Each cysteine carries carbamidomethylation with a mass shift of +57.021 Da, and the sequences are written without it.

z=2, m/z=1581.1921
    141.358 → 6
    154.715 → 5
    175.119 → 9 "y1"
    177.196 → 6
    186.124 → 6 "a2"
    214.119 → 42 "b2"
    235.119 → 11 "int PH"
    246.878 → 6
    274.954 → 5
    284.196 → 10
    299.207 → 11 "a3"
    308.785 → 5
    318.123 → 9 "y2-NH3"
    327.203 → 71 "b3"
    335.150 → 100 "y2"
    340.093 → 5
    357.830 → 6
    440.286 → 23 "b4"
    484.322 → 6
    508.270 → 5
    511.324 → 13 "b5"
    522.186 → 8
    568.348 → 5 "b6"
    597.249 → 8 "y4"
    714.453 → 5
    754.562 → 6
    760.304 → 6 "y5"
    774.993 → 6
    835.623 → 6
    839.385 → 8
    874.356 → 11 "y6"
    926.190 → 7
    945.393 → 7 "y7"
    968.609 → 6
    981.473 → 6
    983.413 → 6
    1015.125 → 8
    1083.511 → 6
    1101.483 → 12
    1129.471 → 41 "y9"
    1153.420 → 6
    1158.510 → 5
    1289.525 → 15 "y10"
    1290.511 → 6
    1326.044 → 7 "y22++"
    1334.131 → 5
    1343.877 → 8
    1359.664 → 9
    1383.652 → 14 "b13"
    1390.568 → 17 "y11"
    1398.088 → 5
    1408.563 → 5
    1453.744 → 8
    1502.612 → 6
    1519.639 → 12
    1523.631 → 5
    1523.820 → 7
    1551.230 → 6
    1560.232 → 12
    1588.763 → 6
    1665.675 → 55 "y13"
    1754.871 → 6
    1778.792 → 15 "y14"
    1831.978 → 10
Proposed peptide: [+43.0058]-GLLIAGYDDMGPHIFQTCPSANYFDCR - 90%
Modifications: carbamylation on the N-terminus
Backbone bonds with an ion: 16 of 26
Protein: Proteasome subunit alpha type-1 (PSMA1, P25786)
Taxon: Homo sapiens
Order taken from the database: G1-L2, Y7-H13, F15-Q16, P19-S20, F24-D25

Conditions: Organism of origin: Homo sapiens. Experimental condition: clinical group: histologically normal; time: adult; material: monocytes; extract: basic reversed-phase peptide fractionation; method: basic reversed-phase fractionation, LTQ Orbitrap Elite; fraction: 02. These are HCD spectra.